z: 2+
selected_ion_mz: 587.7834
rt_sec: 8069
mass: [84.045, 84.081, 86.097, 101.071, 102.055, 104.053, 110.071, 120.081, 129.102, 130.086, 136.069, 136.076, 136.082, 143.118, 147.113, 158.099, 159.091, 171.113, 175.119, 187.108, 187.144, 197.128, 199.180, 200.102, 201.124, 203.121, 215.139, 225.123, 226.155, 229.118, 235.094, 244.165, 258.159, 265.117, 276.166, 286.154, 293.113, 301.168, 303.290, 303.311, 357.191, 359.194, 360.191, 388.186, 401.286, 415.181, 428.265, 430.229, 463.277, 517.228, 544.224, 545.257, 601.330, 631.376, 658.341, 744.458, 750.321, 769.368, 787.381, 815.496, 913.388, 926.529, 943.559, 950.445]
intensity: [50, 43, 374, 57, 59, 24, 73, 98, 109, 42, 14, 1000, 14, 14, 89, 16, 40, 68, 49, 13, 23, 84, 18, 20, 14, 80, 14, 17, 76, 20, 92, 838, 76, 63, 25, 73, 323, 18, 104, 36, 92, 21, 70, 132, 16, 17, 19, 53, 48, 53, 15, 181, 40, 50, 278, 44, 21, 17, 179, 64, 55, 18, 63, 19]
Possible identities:
- [Gln->pyro-Glu]-QLYELDADPK (confidence 0.99)
PTMs: cyclisation to pyroglutamate on the N-terminus
Chemical formula: C53H79N11O19
Calculated monoisotopic mass: 1173.5554 Da
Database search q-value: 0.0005
Residues whose order the peaks leave open: Q1-L2
Annotation:
a1	84.05
Imm-K-NH3	84.08
Imm-L/I	86.10
Imm-Q	101.07
Imm-E	102.06
y1-H2O	129.10
y1-NH3	130.09
Imm-Y	136.08
y1	147.11
a2	197.13
internal LD-CO	201.12
b2	225.12
y2-H2O	226.16
internal LD	229.12
y2	244.17
internal YE-CO	265.12
internal YE	293.11
y3	359.19
a3	360.19
b3	388.19
internal LDAD	415.18
y4	430.23
b4	517.23
y5	545.26
y6	658.34
y7-H2O	769.37
y7	787.38
b8-H2O	913.39
y8	950.45

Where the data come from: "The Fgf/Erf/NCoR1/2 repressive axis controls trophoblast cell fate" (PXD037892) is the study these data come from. This one is from Mus musculus. The sample: strain: TSGFP trophoblast stem cell line; material: trophoblast stem cells; genotype: Tbl1x-3xFlag overexpression; treatment: PD0325901; dose: 3 µM; extract: anti-FLAG co-immunoprecipitation of nuclear extract, on-bead digest; method: Q Exactive HF. The sample was digested using trypsin. The peptide ions were fragmented by HCD.